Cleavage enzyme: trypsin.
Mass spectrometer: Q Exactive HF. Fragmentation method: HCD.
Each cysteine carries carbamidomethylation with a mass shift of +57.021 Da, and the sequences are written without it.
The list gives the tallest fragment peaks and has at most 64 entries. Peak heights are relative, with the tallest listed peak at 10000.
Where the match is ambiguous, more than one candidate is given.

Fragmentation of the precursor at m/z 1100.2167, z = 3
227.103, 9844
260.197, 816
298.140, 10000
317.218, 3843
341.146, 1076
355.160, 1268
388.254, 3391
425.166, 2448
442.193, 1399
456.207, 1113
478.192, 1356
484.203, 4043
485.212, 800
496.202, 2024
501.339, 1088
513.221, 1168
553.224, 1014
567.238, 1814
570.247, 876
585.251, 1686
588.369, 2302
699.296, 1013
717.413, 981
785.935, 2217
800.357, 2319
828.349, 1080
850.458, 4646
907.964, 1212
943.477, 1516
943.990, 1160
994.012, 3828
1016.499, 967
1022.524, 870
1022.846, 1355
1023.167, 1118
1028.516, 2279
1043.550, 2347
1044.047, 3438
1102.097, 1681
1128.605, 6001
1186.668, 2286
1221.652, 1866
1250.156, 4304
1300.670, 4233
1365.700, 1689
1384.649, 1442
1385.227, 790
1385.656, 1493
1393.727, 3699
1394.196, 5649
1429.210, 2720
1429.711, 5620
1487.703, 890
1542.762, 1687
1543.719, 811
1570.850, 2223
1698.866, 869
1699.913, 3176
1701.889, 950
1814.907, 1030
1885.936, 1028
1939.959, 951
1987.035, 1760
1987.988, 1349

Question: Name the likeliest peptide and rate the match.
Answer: {"TNPEAGETGWGLVTADEPMRPGTTLESLAGLK": 0.99}

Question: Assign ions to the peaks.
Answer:
- 260.197: y(2)
- 317.218: y(3)
- 388.254: y(4)
- 501.339: y(5)
- 588.369: y(6)
- 717.413: y(7)
- 1186.668: y(12)
- 1570.850: y(15)
- 785.935: y(15)^2+
- 1699.913: y(16)
- 850.458: y(16)^2+
- 1814.907: y(17)
- 907.964: y(17)^2+
- 1885.936: y(18)
- 943.477: y(18)^2+
- 1987.035: y(19)
- 994.012: y(19)^2+
- 1043.550: y(20)^2+
- 1128.605: y(22)^2+
- 1221.652: y(23)^2+
- 1250.156: y(24)^2+
- 1300.670: y(25)^2+
- 1393.727: y(27)^2+
- 1429.210: y(28)^2+
- 1028.516: y(30)^3+
- 442.193: b(4)
- 513.221: b(5)
- 570.247: b(6)
- 699.296: b(7)
- 800.357: b(8)
- 425.166: b(4)-17
- 496.202: b(5)-17
- 553.224: b(6)-17
- 227.103: int(PE)
- 298.140: int(PEA)
- 341.146: int(NPE)
- 355.160: int(PEAG)
- 484.203: int(PEAGE)
- 585.251: int(PEAGET)
- 1044.047: y(20)^2+ isotope
- 1429.711: y(28)^2+ isotope